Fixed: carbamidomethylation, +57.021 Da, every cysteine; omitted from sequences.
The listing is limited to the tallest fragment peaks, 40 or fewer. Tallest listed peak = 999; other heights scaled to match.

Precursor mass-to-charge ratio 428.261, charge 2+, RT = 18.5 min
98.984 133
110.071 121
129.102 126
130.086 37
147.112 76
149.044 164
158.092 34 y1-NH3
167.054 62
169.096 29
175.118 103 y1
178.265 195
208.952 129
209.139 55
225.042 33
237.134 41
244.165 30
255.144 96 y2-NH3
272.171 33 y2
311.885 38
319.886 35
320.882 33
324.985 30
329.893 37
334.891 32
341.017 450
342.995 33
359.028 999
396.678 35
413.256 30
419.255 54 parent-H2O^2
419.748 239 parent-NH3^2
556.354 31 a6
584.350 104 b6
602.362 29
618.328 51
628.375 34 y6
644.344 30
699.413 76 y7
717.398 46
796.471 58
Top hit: RAVLGSPR
Match probability: 99%
Other candidates: n/a
Mods: none
Theoretical neutral mass: 854.5086 Da
Share of listed intensity explained: 20%
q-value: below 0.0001
Neutral mass: 854.507 Da
Order taken from the database: V3-S6

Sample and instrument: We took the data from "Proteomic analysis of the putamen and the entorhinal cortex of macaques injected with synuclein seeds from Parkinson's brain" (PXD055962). Experimental condition: organism: Papio (baboon). Proteolytic enzyme: trypsin. These are HCD spectra acquired on Orbitrap Fusion Lumos.